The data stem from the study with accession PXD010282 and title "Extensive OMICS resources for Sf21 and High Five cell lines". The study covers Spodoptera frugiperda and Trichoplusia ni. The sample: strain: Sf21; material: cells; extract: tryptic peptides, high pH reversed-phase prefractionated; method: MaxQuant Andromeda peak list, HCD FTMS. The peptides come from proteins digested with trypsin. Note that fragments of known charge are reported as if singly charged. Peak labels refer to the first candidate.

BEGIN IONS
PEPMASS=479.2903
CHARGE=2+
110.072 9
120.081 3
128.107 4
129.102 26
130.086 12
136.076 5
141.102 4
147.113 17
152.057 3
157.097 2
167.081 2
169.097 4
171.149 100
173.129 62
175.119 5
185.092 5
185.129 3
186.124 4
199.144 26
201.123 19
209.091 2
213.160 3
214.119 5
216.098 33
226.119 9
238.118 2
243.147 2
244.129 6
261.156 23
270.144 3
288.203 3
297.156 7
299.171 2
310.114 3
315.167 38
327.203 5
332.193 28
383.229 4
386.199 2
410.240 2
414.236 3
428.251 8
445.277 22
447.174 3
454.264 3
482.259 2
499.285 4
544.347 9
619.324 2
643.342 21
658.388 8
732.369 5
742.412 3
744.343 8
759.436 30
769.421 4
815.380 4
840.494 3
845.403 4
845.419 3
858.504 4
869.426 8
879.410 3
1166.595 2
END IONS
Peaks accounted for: 147.113 -> y1 +K | 261.156 -> y2 +N | 332.193 -> y3 +A | 445.277 -> y4 +L | 544.347 -> y5 +V | 658.388 -> y6 +N | 759.436 -> y7 +T | 858.504 -> y8 +V | 199.144 -> b2 +VV | 414.236 -> b4 +TN | 129.102 -> y1-H2O | 130.086 -> y1-NH3 | 243.147 -> y2-H2O | 244.129 -> y2-NH3 | 315.167 -> y3-NH3 | 428.251 -> y4-NH3 | 742.412 -> y7-NH3 | 840.494 -> y8-H2O | 171.149 -> a2 | 173.129 -> int(VT-CO) | 185.129 -> int(LA) | 186.124 -> int(NV-CO) | 201.123 -> int(VT) | 213.160 -> int(VL) | 214.119 -> int(NV) | 216.098 -> int(TN) | 299.171 -> int(LAN) | 327.203 -> int(NVL)
First choice: VVTNVLANK (confidence 99%)
Molecular formula: C42H76N12O13
Monoisotopic mass: 956.5655 Da
Explained intensity: 76%
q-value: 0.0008
Measured neutral mass: 956.566 Da
Order not fixed by the main ion series: none